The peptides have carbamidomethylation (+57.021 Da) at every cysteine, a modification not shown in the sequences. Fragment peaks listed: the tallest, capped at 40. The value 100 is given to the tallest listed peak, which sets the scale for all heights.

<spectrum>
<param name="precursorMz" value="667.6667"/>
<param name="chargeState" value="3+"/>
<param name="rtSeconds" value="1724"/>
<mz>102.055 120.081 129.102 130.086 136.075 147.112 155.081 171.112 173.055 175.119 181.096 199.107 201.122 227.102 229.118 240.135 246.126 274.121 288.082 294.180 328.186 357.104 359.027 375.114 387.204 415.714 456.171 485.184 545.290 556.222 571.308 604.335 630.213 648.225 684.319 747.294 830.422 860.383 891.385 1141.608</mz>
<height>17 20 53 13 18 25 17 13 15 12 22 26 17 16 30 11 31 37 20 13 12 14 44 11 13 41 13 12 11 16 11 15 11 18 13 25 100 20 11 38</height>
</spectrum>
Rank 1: (carb)-DGDSVMVLPTIPEEEAKK
Confidence in the match: 0.90
Competing matches: nothing close
Formula: C85H141N21O32S
Theoretical neutral mass: 1999.9772 Da
Precursor mass error: +0.5 ppm
Intensity explained: 49%
Protein match: Peroxiredoxin-6 (PRDX6, P30041)
Measured neutral mass: 1999.978 Da
Residues whose order the peaks leave open: D1-M6, P9-I11, P12-E13, E14-K17
Ions assigned:
102.055: imm. E
129.102: y1-H2O
130.086: y1-NH3
147.112: y1
415.714: y7 2+
485.184: internal PEEE
556.222: internal PEEEA
571.308: y10 2+
604.335: y5
630.213: b6-H2O
648.225: b6
684.319: internal PEEEAK
747.294: b7
830.422: y7
860.383: b8
1141.608: y10

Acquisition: Biological source: Homo sapiens. Sample details: run type: fraction series; material: post-mortem brain tissue; clinical group: dementia; fraction: ERLIC fraction 13. Proteins were cut into peptides with trypsin. Fragmentation by HCD.